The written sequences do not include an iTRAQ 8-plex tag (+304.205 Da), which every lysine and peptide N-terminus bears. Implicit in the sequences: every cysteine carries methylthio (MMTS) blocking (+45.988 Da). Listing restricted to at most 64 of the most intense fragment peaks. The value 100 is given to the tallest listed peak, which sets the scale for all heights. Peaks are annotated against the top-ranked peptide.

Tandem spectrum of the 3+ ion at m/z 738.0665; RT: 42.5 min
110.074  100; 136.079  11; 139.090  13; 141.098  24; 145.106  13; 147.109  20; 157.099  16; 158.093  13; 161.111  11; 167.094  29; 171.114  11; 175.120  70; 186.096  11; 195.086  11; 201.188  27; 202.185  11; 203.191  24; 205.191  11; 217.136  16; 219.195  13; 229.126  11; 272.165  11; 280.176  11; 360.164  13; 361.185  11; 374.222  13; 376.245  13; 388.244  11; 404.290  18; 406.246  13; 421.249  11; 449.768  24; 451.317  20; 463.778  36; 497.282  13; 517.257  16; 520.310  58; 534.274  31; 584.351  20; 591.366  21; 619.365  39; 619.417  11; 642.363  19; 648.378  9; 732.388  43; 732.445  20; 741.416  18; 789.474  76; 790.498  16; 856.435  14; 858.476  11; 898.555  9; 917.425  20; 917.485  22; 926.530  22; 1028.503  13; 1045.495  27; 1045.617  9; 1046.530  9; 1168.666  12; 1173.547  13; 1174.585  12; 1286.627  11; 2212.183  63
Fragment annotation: {"y1 +R": 175.120, "y4 +PFD": 534.274, "y10": 1045.495, "y11 +Q": 1173.547, "y12 +L": 1286.627, "b2 +TN": 520.310, "b3 +V": 619.365, "b4 +L": 732.445, "b5 +G": 789.474, "b6 +H": 926.530, "b6²⁺": 463.778, "b8²⁺ +LQ": 584.351, "b9²⁺ +Q": 648.378, "y1-NH3": 158.093, "a3": 591.366, "parent-NH3³⁺": 732.388, "internal GH": 195.086, "H immonium": 110.074}
Suggested sequence: TNVLGHLQQGGAPTPFDR (confident)
Modifications: only the fixed ones
Calculated mass: 2211.1703 Da
Precursor mass error: +3.3 ppm
Explained intensity: 46%
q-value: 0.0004
Source protein: ATP-dependent 6-phosphofructokinase, liver type (PFKL, P17858)
Neutral mass: 2211.178 Da
Order not fixed by the main ion series: T1-N2, G10-T14, P15-D17

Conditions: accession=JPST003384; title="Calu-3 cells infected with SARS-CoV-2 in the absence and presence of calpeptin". Species sampled: Homo sapiens. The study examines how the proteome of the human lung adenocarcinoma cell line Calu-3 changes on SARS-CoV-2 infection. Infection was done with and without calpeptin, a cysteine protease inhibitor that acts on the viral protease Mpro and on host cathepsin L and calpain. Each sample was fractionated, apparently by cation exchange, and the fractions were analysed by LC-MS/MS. Sample conditions: strain: Calu-3; material: cells. Proteins were digested with trypsin. Acquisition instrument: TripleTOF 5600.